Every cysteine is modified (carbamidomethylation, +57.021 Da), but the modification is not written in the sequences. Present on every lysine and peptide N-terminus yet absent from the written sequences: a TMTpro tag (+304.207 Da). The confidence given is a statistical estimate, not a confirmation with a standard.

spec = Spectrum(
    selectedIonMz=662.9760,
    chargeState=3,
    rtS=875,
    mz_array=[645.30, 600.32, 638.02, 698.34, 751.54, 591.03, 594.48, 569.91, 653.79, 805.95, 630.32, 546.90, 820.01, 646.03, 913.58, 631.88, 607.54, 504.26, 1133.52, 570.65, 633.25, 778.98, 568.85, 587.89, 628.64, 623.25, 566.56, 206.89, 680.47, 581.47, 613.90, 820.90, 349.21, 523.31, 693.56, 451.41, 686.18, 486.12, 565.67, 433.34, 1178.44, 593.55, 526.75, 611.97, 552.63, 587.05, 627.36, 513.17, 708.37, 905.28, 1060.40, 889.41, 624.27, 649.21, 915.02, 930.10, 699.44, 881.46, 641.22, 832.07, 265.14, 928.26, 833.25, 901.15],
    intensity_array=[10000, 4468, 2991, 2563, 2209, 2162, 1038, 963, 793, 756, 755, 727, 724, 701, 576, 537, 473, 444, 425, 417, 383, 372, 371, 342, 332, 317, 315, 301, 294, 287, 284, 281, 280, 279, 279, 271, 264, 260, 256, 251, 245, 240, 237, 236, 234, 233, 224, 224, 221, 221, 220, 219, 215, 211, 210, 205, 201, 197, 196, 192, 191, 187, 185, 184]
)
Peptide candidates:
1. ERPQETEDPDHCLG [0.99]
Modified residues: only the fixed ones
Error: -0.6 ppm
Backbone bonds with an ion: 6 of 13
Neutral mass: 1985.906 Da
Residues the ladder does not order: E1-E7, P9-D10
Annotation: y3 349.21, y4 486.12, y6 698.34, b7++ 587.89, b8++ 645.30, b10++ 751.54, b11++ 820.01, b12+++ 600.32, b13+++ 638.02, b12-H2O+++ 594.48

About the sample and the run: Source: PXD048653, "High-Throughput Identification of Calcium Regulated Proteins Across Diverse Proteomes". Sampled organism(s): Homo sapiens. Sample conditions: strain: HEK293T; material: cell lysate, soluble fraction after heating; treatment: thermal gradient 42-62 °C (PISA); fraction: 2. Digestion of the proteins employed trypsin. Instrument used: Orbitrap Eclipse. Fragmentation used: CID. Fragment tolerance: 0.5 m/z.